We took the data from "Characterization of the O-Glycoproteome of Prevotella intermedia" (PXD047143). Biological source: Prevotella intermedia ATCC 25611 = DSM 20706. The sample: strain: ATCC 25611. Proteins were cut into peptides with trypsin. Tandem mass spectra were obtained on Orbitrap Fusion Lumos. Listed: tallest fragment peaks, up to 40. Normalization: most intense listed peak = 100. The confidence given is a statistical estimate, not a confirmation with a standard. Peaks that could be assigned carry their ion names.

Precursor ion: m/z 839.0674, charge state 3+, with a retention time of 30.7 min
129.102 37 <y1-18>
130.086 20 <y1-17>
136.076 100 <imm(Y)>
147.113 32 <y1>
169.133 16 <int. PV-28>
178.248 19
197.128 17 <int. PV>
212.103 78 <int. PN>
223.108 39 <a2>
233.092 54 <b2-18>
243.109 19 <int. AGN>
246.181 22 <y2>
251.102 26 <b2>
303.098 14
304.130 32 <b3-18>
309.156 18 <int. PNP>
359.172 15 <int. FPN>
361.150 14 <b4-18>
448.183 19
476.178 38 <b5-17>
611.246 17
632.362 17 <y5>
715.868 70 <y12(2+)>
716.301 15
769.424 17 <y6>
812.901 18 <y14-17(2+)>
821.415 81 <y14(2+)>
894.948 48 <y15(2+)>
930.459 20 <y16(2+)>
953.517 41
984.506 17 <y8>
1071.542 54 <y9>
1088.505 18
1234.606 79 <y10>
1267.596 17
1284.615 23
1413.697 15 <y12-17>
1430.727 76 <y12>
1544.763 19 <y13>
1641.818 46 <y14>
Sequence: YSAGNYAFPNPVYSTNHKEEVK, very high, 99%
Molecular formula: C114H163N29O36
Calculated monoisotopic mass: 2514.1816 Da
Precursor error: -0.5 ppm
Measured neutral mass: 2514.180 Da